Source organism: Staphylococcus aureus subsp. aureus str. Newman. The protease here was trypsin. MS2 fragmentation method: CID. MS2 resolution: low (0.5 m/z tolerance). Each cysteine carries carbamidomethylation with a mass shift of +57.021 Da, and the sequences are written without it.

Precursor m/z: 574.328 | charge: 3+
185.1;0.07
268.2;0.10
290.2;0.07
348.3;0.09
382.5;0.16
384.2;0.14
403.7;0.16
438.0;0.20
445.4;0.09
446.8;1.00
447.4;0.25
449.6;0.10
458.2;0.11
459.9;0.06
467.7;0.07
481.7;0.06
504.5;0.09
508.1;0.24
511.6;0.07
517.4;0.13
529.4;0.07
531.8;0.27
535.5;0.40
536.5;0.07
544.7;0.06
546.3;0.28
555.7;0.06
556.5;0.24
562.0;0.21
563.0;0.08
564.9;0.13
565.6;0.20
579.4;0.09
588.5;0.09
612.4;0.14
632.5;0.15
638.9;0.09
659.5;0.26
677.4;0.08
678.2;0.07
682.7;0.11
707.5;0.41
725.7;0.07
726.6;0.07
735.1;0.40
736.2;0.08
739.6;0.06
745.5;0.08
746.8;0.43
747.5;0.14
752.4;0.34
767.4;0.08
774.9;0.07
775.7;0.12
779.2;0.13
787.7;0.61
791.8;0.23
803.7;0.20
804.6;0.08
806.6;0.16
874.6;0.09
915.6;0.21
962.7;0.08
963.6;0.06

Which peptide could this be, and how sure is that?
- HGLSLAQVQQITNLAK (confident)

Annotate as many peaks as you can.
403.7 → b8++
445.4 → y4
458.2 → y8++
508.1 → y9++
529.4 → y5-NH3
531.8 → b10++
546.3 → y5
579.4 → b6
588.5 → b11++
638.9 → b12++
659.5 → y6
707.5 → b7 or y13++
752.4 → b14++
779.2 → b15-H2O++
787.7 → y7
806.6 → b8
915.6 → y8

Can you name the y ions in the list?
y4, y5, y6, y7, y8 and y9.

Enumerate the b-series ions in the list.
b6, b8, b10, b11, b12 and b14.

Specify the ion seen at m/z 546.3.
It is y5 at m/z 546.3: the last 5 residues (TNLAK), charge 1+.

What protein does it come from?
Haloacid dehalogenase-like hydrolase (NWMN_2054, A0A0H3K9Q4), residues 82 to 97.